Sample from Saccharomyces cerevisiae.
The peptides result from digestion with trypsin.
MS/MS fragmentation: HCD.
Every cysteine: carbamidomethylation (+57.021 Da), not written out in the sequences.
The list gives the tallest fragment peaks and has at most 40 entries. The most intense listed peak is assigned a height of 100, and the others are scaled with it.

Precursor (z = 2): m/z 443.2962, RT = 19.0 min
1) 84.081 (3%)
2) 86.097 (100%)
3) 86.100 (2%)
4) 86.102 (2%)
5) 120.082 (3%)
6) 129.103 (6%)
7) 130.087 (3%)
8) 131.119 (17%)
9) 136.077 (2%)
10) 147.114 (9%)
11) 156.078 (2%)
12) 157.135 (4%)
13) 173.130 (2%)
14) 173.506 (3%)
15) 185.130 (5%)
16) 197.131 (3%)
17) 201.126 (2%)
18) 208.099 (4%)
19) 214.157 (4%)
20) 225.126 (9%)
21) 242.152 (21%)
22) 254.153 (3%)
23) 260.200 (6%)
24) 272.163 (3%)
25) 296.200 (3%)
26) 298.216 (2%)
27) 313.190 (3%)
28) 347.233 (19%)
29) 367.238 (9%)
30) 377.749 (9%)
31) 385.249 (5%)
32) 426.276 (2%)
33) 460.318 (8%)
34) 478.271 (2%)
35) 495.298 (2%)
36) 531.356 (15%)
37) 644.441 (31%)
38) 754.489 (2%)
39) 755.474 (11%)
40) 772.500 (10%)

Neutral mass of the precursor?
884.578 Da, the result of (m/z minus 1.00728) times 2.

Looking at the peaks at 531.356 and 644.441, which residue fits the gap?
The observed gap, 113.085, agrees with the residue mass of leucine or isoleucine (L/I), 113.084.

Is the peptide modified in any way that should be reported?
No modification to report.

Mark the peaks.
y1 (147.11), y2 (260.20), y3 (347.23), y4 (460.32), y5 (531.36), y6 (644.44), y7 (772.50), b2 (242.15), b4 (426.28), y1-H2O (129.10), y1-NH3 (130.09), y7-H2O (754.49), y7-NH3 (755.47), y7-H2O^2 (377.75), b2-NH3 (225.13), a2 (214.16), internal-IA-CO (157.14), internal-IS-CO (173.13), internal-IA (185.13), internal-IS (201.13), internal-AIS-H2O (254.15), internal-AIS (272.16), internal-IAI (298.22), internal-QIA (313.19), internal-IAIS (385.25), imm. K-NH3 (84.08), imm. L/I (86.10)

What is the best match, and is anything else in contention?
  IQIAISLK, firm, 99%

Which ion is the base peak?
mz=86.097; ion=imm. L/I; description=the immonium ion of leucine or isoleucine

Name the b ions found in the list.
b2 and b4.